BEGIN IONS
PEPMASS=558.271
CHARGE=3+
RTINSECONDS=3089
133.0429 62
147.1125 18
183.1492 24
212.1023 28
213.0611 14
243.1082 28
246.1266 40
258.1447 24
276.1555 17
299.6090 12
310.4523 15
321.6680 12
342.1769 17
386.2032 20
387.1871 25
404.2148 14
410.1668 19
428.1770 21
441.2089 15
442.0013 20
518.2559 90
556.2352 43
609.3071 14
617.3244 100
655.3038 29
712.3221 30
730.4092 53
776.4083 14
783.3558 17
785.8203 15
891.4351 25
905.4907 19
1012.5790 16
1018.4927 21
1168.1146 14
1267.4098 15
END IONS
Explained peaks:
m/z 133.04: Imm-C(cam)
m/z 147.11: y1
m/z 212.10: int. PN
m/z 243.11: int. NQ
m/z 258.14: y2-H2O
m/z 276.16: y2
m/z 342.18: int. VNQ
m/z 386.20: y3-H2O
m/z 387.19: y3-NH3
m/z 404.21: y3
m/z 410.17: b4-H2O
m/z 428.18: b4
m/z 441.21: int. PNTQ
m/z 518.26: y4
m/z 556.24: b5
m/z 617.32: y5
m/z 655.30: b6
m/z 712.32: b7
m/z 730.41: y6
m/z 783.36: b8
m/z 1018.49: y9
Possible peptides:
* DPNTQVGAC[Carbamidomethyl]IVNQEK	firm, 99%
Modifications: carbamidomethylation on C9
Explained intensity: 72%
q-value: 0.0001
Residues whose order the peaks leave open: D1-T4

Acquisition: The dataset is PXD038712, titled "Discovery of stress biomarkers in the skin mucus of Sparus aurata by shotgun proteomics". Source organism: Sparus aurata. Sample conditions: material: skin mucus; treatment: hypoxia. Cleaved with trypsin. Data acquired on Q Exactive.